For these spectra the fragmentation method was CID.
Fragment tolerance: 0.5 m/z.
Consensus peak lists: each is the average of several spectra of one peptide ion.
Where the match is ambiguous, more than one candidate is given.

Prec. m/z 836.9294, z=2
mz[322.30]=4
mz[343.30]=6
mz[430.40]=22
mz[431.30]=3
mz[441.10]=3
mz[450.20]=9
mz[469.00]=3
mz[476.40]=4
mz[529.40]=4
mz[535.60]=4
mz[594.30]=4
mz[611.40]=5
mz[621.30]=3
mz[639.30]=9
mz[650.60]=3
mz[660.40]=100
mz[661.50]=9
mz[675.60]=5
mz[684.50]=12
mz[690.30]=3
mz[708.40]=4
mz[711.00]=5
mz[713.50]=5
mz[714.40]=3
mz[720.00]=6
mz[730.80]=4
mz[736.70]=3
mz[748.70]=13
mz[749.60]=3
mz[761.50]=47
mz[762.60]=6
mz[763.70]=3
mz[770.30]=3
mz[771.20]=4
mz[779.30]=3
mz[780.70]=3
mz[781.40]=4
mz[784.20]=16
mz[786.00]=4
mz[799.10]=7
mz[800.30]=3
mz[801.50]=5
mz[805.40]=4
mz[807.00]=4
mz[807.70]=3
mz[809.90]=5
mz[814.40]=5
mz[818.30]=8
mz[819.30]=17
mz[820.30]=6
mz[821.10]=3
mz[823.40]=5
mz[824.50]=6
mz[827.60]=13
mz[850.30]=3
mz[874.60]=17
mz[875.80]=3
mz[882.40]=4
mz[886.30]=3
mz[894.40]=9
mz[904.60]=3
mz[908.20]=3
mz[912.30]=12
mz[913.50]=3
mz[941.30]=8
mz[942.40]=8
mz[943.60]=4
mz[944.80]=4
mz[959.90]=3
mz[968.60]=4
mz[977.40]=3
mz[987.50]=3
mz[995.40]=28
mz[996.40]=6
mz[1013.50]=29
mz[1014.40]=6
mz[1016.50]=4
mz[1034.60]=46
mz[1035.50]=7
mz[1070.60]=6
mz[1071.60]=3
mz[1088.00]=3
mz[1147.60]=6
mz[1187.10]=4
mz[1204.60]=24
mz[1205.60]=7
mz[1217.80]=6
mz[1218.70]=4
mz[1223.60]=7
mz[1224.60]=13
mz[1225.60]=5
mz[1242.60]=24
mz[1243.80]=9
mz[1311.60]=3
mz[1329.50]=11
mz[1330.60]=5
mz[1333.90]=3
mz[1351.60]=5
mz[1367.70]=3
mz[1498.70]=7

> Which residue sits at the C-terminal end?
Arginine (R).

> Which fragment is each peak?
  322.30 y2
  450.20 y3
  660.40 y5
  761.50 y6
  874.60 y7
  1034.60 y8
  1147.60 y9
  1204.60 y10
  1367.70 y11
  684.50 y11++
  639.30 b6
  912.30 b8
  1013.50 b9
  1223.60 b11
  1351.60 b12
  1498.70 b13
  1016.50 y8-H2O
  621.30 b6-H2O
  781.40 b7-H2O
  894.40 b8-H2O
  995.40 b9-H2O
  611.40 a6
  661.50 y5 M+1
  762.60 y6 M+1
  996.40 b9-H2O M+1
  1014.40 b9 M+1
  1035.50 y8 M+1

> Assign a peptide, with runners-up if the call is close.
YAAYGLC(cam)LTPIQFR (0.99)